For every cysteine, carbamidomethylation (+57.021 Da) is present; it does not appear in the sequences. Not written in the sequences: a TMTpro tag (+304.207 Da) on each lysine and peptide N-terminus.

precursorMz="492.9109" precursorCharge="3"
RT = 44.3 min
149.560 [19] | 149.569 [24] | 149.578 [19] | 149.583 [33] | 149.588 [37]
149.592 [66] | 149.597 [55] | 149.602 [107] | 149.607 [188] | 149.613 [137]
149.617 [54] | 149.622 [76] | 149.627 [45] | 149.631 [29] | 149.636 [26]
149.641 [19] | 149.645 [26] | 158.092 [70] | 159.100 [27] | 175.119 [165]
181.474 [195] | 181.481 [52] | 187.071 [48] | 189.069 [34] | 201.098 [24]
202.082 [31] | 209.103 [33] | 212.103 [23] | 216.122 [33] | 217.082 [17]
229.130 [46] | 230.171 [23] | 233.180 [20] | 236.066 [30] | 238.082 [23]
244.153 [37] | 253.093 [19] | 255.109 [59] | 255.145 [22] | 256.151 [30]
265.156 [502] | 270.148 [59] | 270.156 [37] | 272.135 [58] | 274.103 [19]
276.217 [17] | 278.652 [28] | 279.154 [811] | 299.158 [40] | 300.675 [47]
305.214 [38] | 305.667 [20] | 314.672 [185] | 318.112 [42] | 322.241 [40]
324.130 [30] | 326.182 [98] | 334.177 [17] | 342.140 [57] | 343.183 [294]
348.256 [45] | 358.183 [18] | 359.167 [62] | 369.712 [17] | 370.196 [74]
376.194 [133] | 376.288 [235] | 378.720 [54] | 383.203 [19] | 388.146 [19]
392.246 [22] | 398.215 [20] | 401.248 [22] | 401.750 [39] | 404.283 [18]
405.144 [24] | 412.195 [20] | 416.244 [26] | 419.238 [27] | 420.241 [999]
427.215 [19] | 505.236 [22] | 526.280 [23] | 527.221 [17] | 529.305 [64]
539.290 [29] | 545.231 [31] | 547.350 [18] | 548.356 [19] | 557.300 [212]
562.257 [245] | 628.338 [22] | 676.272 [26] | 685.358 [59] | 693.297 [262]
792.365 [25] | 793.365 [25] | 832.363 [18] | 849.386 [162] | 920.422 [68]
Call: DHAGVMGESNR
Est. probability: 0.99
PTMs: only the fixed ones
Formula: C53[13C]7H98N18[15N]2O21S
Monoisotopic mass: 1475.7112 Da
Share of listed intensity explained: 58%
Cleavages seen: 9 of 10
Precursor neutral mass: 1475.711 Da
Order not shown by the fragments: S9-N10
Annotated peaks: b1 = 420.24, b2^2 = 279.15, b4^2 = 343.18, y6 = 693.30, y5 = 562.26, b2 = 557.30, b3^2 = 314.67, y1 = 175.12, y8 = 849.39, y3 = 376.19, y1-NH3 = 158.09, y9 = 920.42, a2 = 529.31, y3-NH3 = 359.17, b4 = 685.36, b2-H2O^2 = 270.15, y2-NH3 = 272.14, int(GE) = 187.07, int(MGE) = 318.11, intact tag = 305.21, int(MG) = 189.07, int(HA) = 209.10, int(SN) = 202.08, y5-NH3 = 545.23, b2-H2O = 539.29, y6-NH3 = 676.27, y7+i = 793.37, y7 = 792.37, int(MGES) = 405.14, b3 = 628.34, a1 = 392.25, y4 = 505.24, b3-H2O^2 = 305.67, int(GESN) = 388.15, int(GES) = 274.10, y3-H2O = 358.18, y8-NH3 = 832.36, b4-H2O^2 = 334.18, int(ES) = 217.08

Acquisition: Organisms in this study: Homo sapiens and Mus musculus. Conditions of this sample: run type: fraction series; material: hippocampus; tmt channels: wild type and Crbn knockout mice (4 each); fraction: 10. The digesting enzyme was trypsin. Spectra were acquired by HCD fragmentation; the instrument was Orbitrap Eclipse.